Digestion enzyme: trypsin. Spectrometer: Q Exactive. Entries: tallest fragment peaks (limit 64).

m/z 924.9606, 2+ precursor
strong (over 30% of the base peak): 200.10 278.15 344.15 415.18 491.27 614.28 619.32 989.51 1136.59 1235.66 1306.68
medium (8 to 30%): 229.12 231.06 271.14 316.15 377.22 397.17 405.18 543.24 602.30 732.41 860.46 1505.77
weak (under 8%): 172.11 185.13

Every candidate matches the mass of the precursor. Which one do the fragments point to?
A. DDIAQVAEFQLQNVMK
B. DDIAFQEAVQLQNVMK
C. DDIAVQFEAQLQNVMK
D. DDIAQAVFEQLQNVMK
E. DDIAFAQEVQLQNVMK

Candidate D: DDIAQAVFEQLQNVMK.

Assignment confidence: near certain, 99%
Peak identities: [(172.11, "internal-AQ-CO"), (185.13, "internal-IA"), (200.10, "internal-AQ"), (229.12, "internal-DI"), (231.06, "b2"), (271.14, "internal-AQA"), (278.15, "y2"), (316.15, "a3"), (344.15, "b3"), (377.22, "y3"), (397.17, "b4-H2O"), (405.18, "internal-FEQ"), (415.18, "b4"), (491.27, "y4"), (543.24, "b5"), (602.30, "y5-NH3"), (614.28, "b6"), (619.32, "y5"), (732.41, "y6"), (860.46, "y7"), (989.51, "y8"), (1136.59, "y9"), (1235.66, "y10"), (1306.68, "y11"), (1505.77, "y13")]